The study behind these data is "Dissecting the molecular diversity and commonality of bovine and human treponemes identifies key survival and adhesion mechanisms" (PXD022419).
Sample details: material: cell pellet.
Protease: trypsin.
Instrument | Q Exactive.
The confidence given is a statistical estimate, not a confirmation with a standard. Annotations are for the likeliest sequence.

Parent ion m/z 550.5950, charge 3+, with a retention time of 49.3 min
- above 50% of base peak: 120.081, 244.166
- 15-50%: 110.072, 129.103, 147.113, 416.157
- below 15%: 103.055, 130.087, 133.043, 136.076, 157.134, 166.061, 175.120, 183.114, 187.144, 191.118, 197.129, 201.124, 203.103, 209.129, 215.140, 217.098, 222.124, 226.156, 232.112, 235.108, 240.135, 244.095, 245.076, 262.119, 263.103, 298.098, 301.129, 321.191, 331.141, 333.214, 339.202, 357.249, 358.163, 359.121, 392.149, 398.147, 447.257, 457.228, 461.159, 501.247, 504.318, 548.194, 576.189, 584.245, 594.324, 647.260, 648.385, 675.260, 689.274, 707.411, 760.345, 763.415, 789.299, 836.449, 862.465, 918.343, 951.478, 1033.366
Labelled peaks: 147.113 = y1 +K, 244.166 = y2 +P, 357.249 = y3 +L, 504.318 = y4 +F, 689.274 = b5, 647.260 = b10++, 129.103 = y1-H2O, 130.087 = y1-NH3, 226.156 = y2-H2O, 201.124 = a2, 244.095 = int NE, 245.076 = int ED, 298.098 = int HC(+57.02), 301.129 = int YH, 359.121 = int NED, 416.157 = int DYH, 461.159 = int YHC(+57.02), 576.189 = int DYHC(+57.02), 110.072 = imm(H), 120.081 = imm(F), 133.043 = imm(C(cam)), 136.076 = imm(Y)
Peptide call: IDYHC(+57.02)VNEDFLPK
Estimated confidence: fairly high
Theoretical neutral mass: 1648.7555 Da
Mass error: +4.6 ppm
Cleavages seen: 5 of 12
Source protein: Exodeoxyribonuclease (exoA, A0A0B7GZ74)
Location: 222-234
Precursor neutral mass: 1648.763 Da
Residues the ladder does not order: I1-C5, V6-D9
Probably co-isolated: FDEIFNSVK, 2+, precursor 549.78. Ions: 263.103 = b2, 333.214 = y3, 392.149 = b3, 447.257 = y4, 594.324 = y5, 707.411 = y6, 836.449 = y7, 951.478 = y8